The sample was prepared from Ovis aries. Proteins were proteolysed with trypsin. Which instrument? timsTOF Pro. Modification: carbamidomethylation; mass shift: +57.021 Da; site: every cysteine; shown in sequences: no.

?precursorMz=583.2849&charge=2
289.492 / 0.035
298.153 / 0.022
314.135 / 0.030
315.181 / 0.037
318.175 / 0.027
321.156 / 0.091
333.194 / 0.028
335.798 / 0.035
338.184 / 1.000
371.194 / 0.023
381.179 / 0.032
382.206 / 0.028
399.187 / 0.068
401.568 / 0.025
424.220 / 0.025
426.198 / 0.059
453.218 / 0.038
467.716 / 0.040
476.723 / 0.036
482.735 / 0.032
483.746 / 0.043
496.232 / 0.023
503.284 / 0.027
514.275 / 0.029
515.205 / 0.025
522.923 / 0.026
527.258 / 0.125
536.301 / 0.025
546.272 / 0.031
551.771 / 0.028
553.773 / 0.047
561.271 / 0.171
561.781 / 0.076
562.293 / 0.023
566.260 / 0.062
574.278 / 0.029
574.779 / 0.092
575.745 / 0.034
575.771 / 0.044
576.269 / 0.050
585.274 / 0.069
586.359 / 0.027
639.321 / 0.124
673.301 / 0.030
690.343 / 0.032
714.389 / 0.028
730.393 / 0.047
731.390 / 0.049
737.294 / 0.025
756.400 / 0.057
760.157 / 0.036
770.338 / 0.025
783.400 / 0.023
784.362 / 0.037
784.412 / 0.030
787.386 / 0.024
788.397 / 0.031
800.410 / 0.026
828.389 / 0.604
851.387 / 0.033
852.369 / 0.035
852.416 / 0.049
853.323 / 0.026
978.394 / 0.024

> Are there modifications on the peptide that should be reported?
No, nothing to report.

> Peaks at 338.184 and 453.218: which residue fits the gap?
Gap: 115.034 | Match: aspartate (D) | Residue mass: 115.027

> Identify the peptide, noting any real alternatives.
GRTPDSVDYR (0.98)

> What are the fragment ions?
338.184 [y2]; 828.389 [b8]; 527.258 [b5]; 639.321 [y5]; 574.779 [parent-NH3++]; 321.156 [y2-NH3]; 399.187 [internal PDSV]; 426.198 [y7++]; 467.716 [y8-H2O++]; 453.218 [y3]; 315.181 [b3]; 476.723 [y8++]; 851.387 [y7]; 314.135 [internal TPD]; 574.278 [parent-H2O++]; 496.232 [b9++]; 298.153 [b3-NH3]

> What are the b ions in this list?
b3, b5, b8 and b9.

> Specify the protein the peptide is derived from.
Aryl hydrocarbon receptor nuclear translocator (JEQ12_000816, A0A836D8A4), residues 834 to 843; it is shared, with other genes numbering 1.

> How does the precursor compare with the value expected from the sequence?
Error +2.5 ppm vs. calculated m/z 583.2835.